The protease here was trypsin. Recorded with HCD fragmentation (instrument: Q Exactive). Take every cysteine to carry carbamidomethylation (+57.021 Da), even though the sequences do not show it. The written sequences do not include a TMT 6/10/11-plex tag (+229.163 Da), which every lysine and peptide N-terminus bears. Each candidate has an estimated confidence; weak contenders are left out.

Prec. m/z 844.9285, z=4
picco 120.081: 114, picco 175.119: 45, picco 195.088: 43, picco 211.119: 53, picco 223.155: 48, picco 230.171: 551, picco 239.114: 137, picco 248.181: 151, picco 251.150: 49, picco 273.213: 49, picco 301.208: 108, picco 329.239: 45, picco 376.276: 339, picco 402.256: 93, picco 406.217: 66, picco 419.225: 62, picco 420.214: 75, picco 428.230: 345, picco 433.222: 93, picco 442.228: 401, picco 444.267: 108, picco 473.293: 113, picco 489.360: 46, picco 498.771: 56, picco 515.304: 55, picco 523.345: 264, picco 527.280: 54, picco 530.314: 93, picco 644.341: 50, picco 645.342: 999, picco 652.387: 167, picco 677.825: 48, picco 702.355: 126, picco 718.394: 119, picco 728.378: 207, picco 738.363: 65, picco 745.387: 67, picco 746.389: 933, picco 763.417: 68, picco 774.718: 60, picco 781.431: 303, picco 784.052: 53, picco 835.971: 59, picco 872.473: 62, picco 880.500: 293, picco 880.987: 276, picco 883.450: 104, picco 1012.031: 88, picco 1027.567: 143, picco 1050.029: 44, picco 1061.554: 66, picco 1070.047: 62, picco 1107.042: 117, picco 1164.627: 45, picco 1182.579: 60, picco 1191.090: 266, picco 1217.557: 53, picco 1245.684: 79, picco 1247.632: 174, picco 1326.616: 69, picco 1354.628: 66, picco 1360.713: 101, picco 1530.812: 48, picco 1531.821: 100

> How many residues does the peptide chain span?
It contains 26 residues.

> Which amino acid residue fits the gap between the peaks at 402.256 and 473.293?
Taking the difference yields 71.037, in agreement with alanine (A), residue mass 71.037.

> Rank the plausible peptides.
ATAGDTHLGGEDFDNRLVNHFVEEFK (99%)

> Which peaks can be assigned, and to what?
376.276 (y1), 523.345 (y2), 652.387 (y3), 781.431 (y4), 880.500 (y5), 1027.567 (y6), 1164.627 (y7), 880.987 (y12^2), 1012.031 (y14^2), 1191.090 (y18^2), 1247.632 (y19^2), 301.208 (b1), 402.256 (b2), 473.293 (b3), 530.314 (b4), 645.342 (b5), 746.389 (b6), 883.450 (b7), 442.228 (b7^2), 498.771 (b8^2), 527.280 (b9^2), 677.825 (b12^2), 1050.029 (b18^2), 1107.042 (b19^2), 738.363 (b19^3), 784.052 (b20^3), 763.417 (y4-H2O), 1360.713 (y9-NH3), 872.473 (y12-NH3^2), 1182.579 (y18-NH3^2), 728.378 (b6-H2O), 433.222 (b7-H2O^2), 273.213 (a1), 718.394 (a6), 211.119 (internal TH-CO), 223.155 (internal HL-CO), 239.114 (internal TH), 251.150 (internal HL), 120.081 (imm(F)), 230.171 (whole tag)

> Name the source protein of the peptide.
Heat shock 70 kDa protein 1A (HSPA1A, P0DMV8), residues 221 to 246.

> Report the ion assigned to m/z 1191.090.
Peak m/z 1191.090 -> y18^2: the last 18 residues (GGEDFDNRLVNHFVEEFK), charge 2+.

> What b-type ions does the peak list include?
b1, b2, b3, b4, b5, b6, b7, b8, b9, b12, b18, b19 and b20.